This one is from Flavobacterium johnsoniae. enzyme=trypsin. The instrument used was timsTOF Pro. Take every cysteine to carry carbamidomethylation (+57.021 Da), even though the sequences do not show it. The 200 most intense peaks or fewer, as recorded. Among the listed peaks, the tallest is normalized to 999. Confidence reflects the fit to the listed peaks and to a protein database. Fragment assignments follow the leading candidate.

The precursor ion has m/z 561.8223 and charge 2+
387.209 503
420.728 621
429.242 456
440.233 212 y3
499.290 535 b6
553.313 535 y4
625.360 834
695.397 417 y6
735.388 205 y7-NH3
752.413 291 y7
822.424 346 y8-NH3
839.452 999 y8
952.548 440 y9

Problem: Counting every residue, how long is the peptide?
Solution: Its length is 11 residues.

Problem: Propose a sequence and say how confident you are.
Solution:
  IGISGAAIHQR [firm, 99%]

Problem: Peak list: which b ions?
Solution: b6.

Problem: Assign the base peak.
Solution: At m/z 839.452 the ion is y8, which denotes the last 8 residues (SGAAIHQR), charge 1+.

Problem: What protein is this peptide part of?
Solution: Lrp/AsnC family transcriptional regulator, regulator for asnA, asnC and gidA (SAMN05444388_11179, A0A1M5TD19), residues 36 to 46 (not unique: other genes encoding it, 1).

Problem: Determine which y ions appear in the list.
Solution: y3, y4, y6, y7, y8 and y9.